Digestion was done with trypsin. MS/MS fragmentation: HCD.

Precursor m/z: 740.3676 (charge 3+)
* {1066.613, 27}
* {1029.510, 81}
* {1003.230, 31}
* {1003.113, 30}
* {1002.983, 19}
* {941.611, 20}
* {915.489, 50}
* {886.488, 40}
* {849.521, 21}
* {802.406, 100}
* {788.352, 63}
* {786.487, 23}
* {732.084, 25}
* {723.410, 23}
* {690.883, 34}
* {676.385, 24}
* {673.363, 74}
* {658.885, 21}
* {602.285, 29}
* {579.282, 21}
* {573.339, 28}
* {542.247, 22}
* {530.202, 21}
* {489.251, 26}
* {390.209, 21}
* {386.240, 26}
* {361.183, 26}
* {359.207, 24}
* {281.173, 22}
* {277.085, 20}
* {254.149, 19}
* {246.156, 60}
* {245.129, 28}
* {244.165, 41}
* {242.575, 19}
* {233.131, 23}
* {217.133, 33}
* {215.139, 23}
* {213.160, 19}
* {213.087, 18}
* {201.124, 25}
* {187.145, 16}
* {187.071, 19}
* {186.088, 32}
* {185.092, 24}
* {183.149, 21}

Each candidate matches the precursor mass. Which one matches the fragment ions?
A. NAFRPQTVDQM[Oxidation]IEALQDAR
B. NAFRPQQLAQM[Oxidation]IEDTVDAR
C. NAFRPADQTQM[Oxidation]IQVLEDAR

A

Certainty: 0.99
Peak assignments: 802.406 [y7], 1029.510 [b9], 673.363 [y6], 246.156 [y2], 915.489 [y8], 186.088 [b2], 245.129 [b4^2], 361.183 [y3], 489.251 [b4]